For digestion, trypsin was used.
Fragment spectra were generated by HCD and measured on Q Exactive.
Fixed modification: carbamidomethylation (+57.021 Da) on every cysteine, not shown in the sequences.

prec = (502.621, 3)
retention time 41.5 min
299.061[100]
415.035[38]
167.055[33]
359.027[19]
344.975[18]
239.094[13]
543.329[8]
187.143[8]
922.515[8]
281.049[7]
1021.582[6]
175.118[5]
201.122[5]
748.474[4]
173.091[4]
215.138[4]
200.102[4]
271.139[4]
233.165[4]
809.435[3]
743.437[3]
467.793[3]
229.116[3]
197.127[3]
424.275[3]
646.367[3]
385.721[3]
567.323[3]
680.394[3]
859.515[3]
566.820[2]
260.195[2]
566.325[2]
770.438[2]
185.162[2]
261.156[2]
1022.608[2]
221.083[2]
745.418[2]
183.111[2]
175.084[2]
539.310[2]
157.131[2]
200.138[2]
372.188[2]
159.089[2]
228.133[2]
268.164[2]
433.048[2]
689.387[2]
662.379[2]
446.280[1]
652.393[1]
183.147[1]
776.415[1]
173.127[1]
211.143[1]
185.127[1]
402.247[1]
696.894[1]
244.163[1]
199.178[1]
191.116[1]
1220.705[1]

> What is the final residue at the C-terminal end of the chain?
Lysine (K)

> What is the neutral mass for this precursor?
1504.841 Da, the result of (m/z minus 1.00728) times 3.

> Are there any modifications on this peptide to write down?
No, none to report.

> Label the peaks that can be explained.
y(2)+ +LK (260.20), y(3)+ +W (446.28), y(4)+ +P (543.33), y(5)+ +H (680.39), y(6)+ +E (809.44), y(7)+ +L (922.52), y(8)+ +V (1021.58), y(11)++ +AAQ (646.37), y(12)++ +T (696.89), b(2)+ +IT (215.14), y(9)-NH3++ (566.82), b(2)-H2O+ (197.13), b(3)-H2O+ (268.16), b(6)-H2O+ (566.33), b(6)-NH3+ (567.32), a(2)+ (187.14), imm(W) (159.09)

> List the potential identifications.
1. ITAAQVLEHPWLK, probability 0.99